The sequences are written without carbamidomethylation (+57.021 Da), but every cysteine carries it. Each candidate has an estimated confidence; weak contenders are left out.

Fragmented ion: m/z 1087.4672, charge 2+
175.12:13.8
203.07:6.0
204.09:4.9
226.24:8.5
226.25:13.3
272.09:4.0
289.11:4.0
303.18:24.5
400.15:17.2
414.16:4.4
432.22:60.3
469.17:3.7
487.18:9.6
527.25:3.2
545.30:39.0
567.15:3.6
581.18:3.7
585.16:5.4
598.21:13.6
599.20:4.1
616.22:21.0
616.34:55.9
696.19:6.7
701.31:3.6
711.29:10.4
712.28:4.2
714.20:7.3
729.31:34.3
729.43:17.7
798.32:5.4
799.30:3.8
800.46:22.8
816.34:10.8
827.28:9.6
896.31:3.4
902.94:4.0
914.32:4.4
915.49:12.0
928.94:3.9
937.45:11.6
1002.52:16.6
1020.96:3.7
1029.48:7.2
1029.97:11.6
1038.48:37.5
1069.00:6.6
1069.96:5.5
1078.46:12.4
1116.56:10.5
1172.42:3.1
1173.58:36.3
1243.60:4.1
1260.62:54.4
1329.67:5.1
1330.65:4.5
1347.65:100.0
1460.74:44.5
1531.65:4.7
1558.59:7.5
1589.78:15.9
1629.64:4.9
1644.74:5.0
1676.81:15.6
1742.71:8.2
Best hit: SDS[+79.9663]QSELSSGNSDALAIEQR (high)
Calculated mass: 2172.9172 Da
Precursor error: +1.2 ppm
Explained intensity: 85%
Cleavages seen: 18 of 19
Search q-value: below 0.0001
Order not shown by the fragments: S1-D2
Peaks accounted for:
mz,ion
175.12,y1
303.18,y2
432.22,y3
545.30,y4
616.34,y5
729.43,y6
800.46,y7
915.49,y8
1002.52,y9
1116.56,y10
1173.58,y11
1260.62,y12
1347.65,y13
1460.74,y14
1589.78,y15
1676.81,y16
902.94,y17 2+
203.07,b2
585.16,b5
714.20,b6
827.28,b7
914.32,b8
1172.42,b11
1558.59,b15
1629.64,b16
1742.71,b17
1243.60,y12-NH3
937.45,y18-H3PO4 2+
272.09,b3-H3PO4
400.15,b4-H3PO4
487.18,b5-H3PO4
567.15,b5-H2O
616.22,b6-H3PO4
696.19,b6-H2O
729.31,b7-H3PO4
816.34,b8-H3PO4
896.31,b8-H2O
1531.65,b16-H3PO4
1644.74,b17-H3PO4
1038.48,p-H3PO4 2+
1078.46,p-H2O 2+

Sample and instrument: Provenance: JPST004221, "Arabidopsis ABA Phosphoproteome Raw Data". Sample species: Arabidopsis thaliana. Experimental condition: strain: Col-0; genotype: wild type; material: root; treatment: abscisic acid (ABA); dose: 50 µM; time: 0 min; extract: phosphopeptide enrichment (HAMMOC). enzyme=trypsin. Measured on Q Exactive (HCD).